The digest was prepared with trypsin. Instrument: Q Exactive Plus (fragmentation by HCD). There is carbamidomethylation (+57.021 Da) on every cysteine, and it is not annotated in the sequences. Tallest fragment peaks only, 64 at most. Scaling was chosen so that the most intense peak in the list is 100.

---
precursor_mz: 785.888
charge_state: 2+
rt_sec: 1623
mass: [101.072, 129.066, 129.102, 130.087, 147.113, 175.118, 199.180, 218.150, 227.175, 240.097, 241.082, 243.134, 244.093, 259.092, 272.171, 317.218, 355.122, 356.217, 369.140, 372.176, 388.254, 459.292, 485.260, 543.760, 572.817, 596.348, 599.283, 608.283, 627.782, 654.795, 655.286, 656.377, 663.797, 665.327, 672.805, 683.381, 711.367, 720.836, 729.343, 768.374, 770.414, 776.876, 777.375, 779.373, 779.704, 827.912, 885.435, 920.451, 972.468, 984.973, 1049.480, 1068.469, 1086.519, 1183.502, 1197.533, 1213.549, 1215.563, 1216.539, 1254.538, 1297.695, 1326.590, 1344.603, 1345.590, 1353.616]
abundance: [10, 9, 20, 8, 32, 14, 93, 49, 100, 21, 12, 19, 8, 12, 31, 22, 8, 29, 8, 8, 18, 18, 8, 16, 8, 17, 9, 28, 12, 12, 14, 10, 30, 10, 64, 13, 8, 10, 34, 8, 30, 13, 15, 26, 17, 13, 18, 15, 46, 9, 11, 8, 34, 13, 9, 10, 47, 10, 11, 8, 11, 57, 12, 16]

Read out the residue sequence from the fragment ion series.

Precursor m/z = 785.888, charge = 2+, neutral mass = 1569.761 Da.

y-ion series, C-terminus onward, starting at 19.018 (water plus a proton):
y1 147.113: +128.095 = K
y2 218.150: +71.037 = A
y3 317.218: +99.068 = V
y4 388.254: +71.036 = A
y5 459.292: +71.038 = A
y6 596.348: +137.056 = H
y7 683.381: +87.033 = S
y8 770.414: +87.033 = S
y9 885.435: +115.021 = D
y10 972.468: +87.033 = S
y11 1086.519: +114.051 = N
y12 1215.563: +129.044 = E
y13 1344.603: +129.040 = E
Beyond the last y ion, up to the whole peptide (MH+): 226.17 = a mass that would fit L/I + L/I

Beginning at a proton (1.007), read the b ions from the N-terminus:
b2 227.175: +226.168 = a mass that would fit L/I + L/I
b3 356.217: +129.042 = E
b4 485.260: +129.043 = E
b? 1353.616: +868.356 = an open gap
Mass difference, last b ion to MH+ minus H2O: 199.14 = a gap that could be A + K

Putting the steps together: <226.168>EENSDSSHAAVAK. This is not a full sequence.

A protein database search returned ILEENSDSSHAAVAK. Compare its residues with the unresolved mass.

- IL: calculated 226.168, observed 226.168
Peptide mass: 1569.763 Da (calculated).

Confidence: high, 99%
Matched peaks: 129.102 y1-H2O; 130.087 y1-NH3; 147.113 y1; 199.180 a2; 218.150 y2; 227.175 b2; 241.082 internal EE-H2O; 243.134 internal LE; 244.093 internal EN; 259.092 internal EE; 317.218 y3; 356.217 b3; 372.176 internal LEE; 388.254 y4; 459.292 y5; 485.260 b4; 543.760 y11++; 596.348 y6; 599.283 y12-H2O++; 608.283 y12++; 627.782 b12++; 663.797 y13-H2O++; 672.805 y13++; 683.381 y7; 720.836 y14-NH3++; 729.343 y14++; 770.414 y8; 776.876 parent-H2O++; 777.375 parent-NH3++; 885.435 y9; 972.468 y10; 1086.519 y11; 1197.533 y12-H2O; 1215.563 y12; 1326.590 y13-H2O; 1344.603 y13; 1353.616 b13